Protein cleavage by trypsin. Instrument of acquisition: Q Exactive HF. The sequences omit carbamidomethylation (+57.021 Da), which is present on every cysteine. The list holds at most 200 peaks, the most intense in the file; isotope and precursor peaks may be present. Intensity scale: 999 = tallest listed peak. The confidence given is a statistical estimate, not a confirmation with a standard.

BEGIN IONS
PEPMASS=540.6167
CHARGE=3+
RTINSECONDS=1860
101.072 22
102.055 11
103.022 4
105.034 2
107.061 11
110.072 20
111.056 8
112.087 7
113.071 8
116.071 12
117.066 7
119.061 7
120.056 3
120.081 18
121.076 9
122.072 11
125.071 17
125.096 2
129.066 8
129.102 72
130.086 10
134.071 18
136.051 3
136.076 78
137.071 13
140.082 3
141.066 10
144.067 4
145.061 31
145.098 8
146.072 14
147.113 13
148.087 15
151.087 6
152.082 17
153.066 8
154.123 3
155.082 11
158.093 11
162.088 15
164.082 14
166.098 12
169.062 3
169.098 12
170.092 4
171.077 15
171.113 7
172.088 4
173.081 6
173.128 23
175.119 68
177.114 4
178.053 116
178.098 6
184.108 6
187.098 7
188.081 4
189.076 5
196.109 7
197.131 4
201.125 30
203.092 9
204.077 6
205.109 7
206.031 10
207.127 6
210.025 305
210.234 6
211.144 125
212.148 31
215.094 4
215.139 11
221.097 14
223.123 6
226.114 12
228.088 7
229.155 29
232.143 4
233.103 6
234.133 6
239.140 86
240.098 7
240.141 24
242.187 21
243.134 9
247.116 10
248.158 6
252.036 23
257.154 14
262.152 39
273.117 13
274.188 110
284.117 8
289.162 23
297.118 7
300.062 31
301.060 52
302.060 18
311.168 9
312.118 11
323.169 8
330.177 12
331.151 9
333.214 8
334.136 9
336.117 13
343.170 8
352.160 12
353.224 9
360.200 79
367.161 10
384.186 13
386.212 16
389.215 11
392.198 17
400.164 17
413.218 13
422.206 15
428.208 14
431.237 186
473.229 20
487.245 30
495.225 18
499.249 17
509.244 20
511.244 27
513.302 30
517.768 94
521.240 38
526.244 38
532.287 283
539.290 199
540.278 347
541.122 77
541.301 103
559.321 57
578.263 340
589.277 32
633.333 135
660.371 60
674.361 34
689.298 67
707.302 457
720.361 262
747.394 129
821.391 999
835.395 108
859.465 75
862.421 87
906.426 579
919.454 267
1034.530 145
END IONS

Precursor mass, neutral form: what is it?
It is 1618.828 Da, since (m/z − 1.00728) × 3 gives that value.

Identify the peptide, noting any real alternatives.
SGQSLLKADSTTAANR
How sure: 0.99

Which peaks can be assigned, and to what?
175.119 → y1+
289.162 → y2+
360.200 → y3+
431.237 → y4+
532.287 → y5+
633.333 → y6+
720.361 → y7+
835.395 → y8+
906.426 → y9+
1034.530 → y10+
517.768 → y10++
674.361 → y13++
145.061 → b2+
273.117 → b3+
473.229 → b5+
158.093 → y1-NH3+
343.170 → y3-NH3+
172.088 → y3-NH3++
509.244 → y10-NH3++
117.066 → a2+
101.072 → Q immonium
112.087 → R-NH3 immonium

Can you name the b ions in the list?
b2, b3 and b5.